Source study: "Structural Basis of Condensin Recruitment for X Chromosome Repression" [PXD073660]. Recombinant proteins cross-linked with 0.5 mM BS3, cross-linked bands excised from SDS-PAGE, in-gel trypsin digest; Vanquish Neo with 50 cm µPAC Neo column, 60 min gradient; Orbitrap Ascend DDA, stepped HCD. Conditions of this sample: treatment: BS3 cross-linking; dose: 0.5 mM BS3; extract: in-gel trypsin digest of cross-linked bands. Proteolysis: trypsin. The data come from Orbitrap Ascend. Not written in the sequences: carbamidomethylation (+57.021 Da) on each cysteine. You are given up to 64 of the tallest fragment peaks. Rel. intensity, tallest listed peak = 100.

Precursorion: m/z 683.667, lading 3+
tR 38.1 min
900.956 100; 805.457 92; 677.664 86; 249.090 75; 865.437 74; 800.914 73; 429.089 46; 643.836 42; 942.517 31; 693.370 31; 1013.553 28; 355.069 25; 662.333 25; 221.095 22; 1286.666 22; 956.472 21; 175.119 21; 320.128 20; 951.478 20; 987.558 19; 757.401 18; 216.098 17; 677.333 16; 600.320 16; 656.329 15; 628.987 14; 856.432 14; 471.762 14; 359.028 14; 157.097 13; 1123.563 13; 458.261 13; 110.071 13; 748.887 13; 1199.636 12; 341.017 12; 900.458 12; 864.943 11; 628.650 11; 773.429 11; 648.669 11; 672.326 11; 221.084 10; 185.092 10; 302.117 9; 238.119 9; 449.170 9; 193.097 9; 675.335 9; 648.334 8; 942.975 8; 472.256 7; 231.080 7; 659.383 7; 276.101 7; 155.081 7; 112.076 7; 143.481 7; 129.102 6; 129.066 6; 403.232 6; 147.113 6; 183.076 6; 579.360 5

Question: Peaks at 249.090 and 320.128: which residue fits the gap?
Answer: The gap equals 71.038 and corresponds to alanine (A), which has a residue mass of 71.037.

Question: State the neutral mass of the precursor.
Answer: By the relation M = (m/z − 1.00728) × 3, M is 2047.979 Da.

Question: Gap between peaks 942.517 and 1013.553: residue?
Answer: The match is alanine (A): gap 71.036, residue mass 71.037.

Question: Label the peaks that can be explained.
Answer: {"y1+": 175.119, "y4+": 579.360, "y6+": 805.457, "y6++": 403.232, "y7+": 942.517, "y7++": 471.762, "y8+": 1013.553, "y9+": 1199.636, "y9++": 600.320, "y10+": 1286.666, "y10++": 643.836, "y11++": 693.370, "y12++": 757.401, "y13++": 800.914, "y14++": 865.437, "y15++": 900.956, "y16++": 951.478, "b2+": 249.090, "b3+": 320.128, "b4+": 449.170, "y12-NH3++": 748.887, "y14-H2O++": 856.432, "b2-CH4SO+": 185.092, "b2-H2O+": 231.080, "b3-H2O+": 302.117, "a2+": 221.095, "prec-CH4SO+++": 662.333, "prec-H2O+++": 677.664, "internal SQ": 216.098, "immonium H": 110.071}

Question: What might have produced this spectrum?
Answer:
#1 M[+15.9949]TAQ[+0.9840]SQVSWAHPEYIKR [99%]